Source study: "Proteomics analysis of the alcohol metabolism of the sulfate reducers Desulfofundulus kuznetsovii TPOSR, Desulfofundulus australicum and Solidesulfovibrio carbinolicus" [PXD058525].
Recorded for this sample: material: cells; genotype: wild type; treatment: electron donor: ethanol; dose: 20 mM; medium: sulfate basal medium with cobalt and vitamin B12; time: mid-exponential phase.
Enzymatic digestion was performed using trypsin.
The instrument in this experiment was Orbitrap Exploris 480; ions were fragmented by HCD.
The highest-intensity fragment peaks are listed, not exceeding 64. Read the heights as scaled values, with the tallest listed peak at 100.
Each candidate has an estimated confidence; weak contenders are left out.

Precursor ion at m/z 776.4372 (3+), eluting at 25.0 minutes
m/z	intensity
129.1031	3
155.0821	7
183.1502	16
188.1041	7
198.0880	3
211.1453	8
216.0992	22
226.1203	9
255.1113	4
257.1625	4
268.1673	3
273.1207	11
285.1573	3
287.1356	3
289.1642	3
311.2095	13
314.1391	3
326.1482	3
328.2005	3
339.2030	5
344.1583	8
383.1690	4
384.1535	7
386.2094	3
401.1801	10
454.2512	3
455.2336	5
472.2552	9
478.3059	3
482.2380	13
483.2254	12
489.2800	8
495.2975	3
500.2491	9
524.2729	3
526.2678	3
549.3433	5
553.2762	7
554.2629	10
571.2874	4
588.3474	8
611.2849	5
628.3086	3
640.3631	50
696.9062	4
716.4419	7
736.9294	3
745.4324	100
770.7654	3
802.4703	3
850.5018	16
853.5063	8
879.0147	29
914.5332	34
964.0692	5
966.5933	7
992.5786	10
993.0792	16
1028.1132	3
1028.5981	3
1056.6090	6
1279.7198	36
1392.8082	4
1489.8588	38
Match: NTGAGVAGPIPLPTDIHKVTVNR - 99%
PTMs: none; Elemental formula: C102H171N31O31; Calculated monoisotopic mass: 2326.2757 Da; Precursor mass error: +6.0 ppm; Matched intensity: 91%; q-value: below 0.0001; Protein: Small ribosomal subunit protein uS10 (rpsJ, A0A4P6HP34); Precursor neutral mass: 2326.290 Da; Stretches of unproven order: N1-T2, P9-I10, P13-D15, T20-V21, N22-R23
Peak annotations:
155.0821	int GP
183.1502	int PI-CO
188.1041	a2
198.0880	b2-H2O
211.1453	int PI
216.0992	b2
226.1203	int AGP
255.1113	b3-H2O
268.1673	int GPI
273.1207	b3
285.1573	int GAGV
287.1356	int TGAG
289.1642	y2
314.1391	int PTD
326.1482	b4-H2O
339.2030	int AGPI
344.1583	b4
383.1690	b5-H2O
384.1535	b5-NH3
401.1801	b5
472.2552	y4-NH3
482.2380	b6-H2O
483.2254	b6-NH3
489.2800	y4
500.2491	b6
524.2729	int PLPTD
553.2762	b7-H2O
554.2629	b7-NH3
571.2874	b7
588.3474	y5
611.2849	b8-NH3
628.3086	b8
640.3631	y11^2
696.9062	y12^2
716.4419	y6
745.4324	y13^2
770.7654	precursor-NH3^3
850.5018	y15^2
853.5063	y7
879.0147	y16^2
914.5332	y17^2
964.0692	y18^2
966.5933	y8
992.5786	y19^2
993.0792	y19^2 isotope
1056.6090	y21^2
1279.7198	y11
1392.8082	y12
1489.8588	y13